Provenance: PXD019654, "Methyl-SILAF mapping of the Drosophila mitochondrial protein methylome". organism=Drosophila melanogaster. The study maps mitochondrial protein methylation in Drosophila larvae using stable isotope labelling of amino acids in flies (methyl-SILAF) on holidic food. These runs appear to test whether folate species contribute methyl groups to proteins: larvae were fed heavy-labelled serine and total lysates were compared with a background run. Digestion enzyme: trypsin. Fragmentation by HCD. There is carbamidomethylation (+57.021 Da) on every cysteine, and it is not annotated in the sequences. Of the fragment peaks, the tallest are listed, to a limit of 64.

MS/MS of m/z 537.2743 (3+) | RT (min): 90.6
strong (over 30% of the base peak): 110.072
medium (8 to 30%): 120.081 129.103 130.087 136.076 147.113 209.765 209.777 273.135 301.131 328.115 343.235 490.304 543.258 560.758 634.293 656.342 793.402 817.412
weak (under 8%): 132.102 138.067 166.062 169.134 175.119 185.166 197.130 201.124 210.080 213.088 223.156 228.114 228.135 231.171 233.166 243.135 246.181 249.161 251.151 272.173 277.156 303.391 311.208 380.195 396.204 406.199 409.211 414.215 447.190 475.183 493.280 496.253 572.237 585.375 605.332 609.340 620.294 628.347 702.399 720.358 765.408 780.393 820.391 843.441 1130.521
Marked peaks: [(110.072, "Imm-H"), (120.081, "Imm-F"), (129.103, "y1-18"), (130.087, "y1-17"), (136.076, "Imm-Y"), (147.113, "y1"), (169.134, "PV-28 internal"), (197.130, "PV internal"), (213.088, "PD internal"), (223.156, "LH-28 internal"), (243.135, "IE internal"), (246.181, "y2"), (249.161, "YI-28 internal"), (251.151, "LH internal"), (273.135, "a2"), (277.156, "YI internal"), (301.131, "b2"), (328.115, "PDD internal"), (343.235, "y3"), (380.195, "ELH internal"), (396.204, "b3-18"), (406.199, "YIE internal"), (409.211, "y7^2"), (414.215, "b3"), (475.183, "PDDF internal"), (490.304, "y4"), (493.280, "IELH internal"), (543.258, "b4"), (560.758, "b9^2"), (572.237, "PDDFP internal"), (605.332, "y5"), (628.347, "a5"), (634.293, "b10^2"), (656.342, "b5"), (720.358, "y6"), (765.408, "a6"), (793.402, "b6"), (817.412, "y7")]
Leading candidate: HYIELHPDDFPVK [99%]
Intensity explained: 83%
Species: Drosophila melanogaster
Order not shown by the fragments: H1-Y2